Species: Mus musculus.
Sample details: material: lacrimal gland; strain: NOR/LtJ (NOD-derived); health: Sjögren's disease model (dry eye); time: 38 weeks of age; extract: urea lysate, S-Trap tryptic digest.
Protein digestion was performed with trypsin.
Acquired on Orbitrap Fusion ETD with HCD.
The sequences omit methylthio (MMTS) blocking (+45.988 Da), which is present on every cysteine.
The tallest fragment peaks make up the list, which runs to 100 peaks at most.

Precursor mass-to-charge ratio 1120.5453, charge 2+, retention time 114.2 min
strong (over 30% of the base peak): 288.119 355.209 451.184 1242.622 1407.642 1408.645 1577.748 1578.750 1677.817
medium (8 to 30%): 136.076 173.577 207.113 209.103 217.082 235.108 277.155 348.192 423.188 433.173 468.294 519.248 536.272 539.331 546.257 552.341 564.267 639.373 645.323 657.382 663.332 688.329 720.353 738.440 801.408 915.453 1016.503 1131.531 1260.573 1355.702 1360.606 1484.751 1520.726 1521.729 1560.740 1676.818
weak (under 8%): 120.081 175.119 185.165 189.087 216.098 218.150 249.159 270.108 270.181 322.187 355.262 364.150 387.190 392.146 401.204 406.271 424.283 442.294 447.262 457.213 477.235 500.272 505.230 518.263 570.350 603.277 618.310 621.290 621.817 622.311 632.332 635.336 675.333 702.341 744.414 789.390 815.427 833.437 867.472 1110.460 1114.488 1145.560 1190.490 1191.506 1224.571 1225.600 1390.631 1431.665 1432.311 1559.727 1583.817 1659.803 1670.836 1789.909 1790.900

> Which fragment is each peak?
  218.150 y2 +AK
  355.209 y3 +H
  468.294 y4 +I
  539.331 y5 +A
  688.329 y6 +C
  801.408 y7 +L
  915.453 y8 +N
  1016.503 y9 +T
  1131.531 y10 +D
  1260.573 y11 +E
  1407.642 y12 +F
  1520.726 y13 +L
  1577.748 y14 +G
  1676.818 y15 +V
  1789.909 y16 +L
  217.082 b2 +SE
  288.119 b3 +A
  451.184 b4 +Y
  564.267 b5 +L
  663.332 b6 +V
  720.353 b7 +G
  833.437 b8 +L
  1224.571 b11 +FED
  1559.727 y14-H2O
  1659.803 y15-NH3
  270.108 b3-H2O
  433.173 b4-H2O
  546.257 b5-H2O
  645.323 b6-H2O
  702.341 b7-H2O
  815.427 b8-H2O
  189.087 a2
  423.188 a4
  536.272 a5
  635.336 a6
  207.113 internal-AY-CO
  209.103 internal-HA
  216.098 internal-TN
  235.108 internal-AY
  249.159 internal-YL-CO
  270.181 internal-LVG
  277.155 internal-YL
  322.187 internal-AIH
  348.192 internal-AYL
  364.150 internal-EAY
  392.146 internal-FED
  447.262 internal-AYLV
  477.235 internal-EAYL
  505.230 internal-LFED
  120.081 F immonium
  136.076 Y immonium
  1408.645 y12 M+1
  1521.729 y13 M+1
  1578.750 y14 M+1
  1677.817 y15 M+1
  1790.900 y16 M+1

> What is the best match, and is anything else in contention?
- SEAYLVGLFEDTNLCAIHAK | fairly high

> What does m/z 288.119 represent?
The peak at m/z 288.119 is assigned to b3, which represents the first 3 residues (SEA), charge 1+.

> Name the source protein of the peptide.
Histone H3.3 (H3-3a, P84244), residues 97 to 116 (not unique: other genes encoding it, 6).

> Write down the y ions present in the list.
y2, y3, y4, y5, y6, y7, y8, y9, y10, y11, y12, y13, y14, y15 and y16.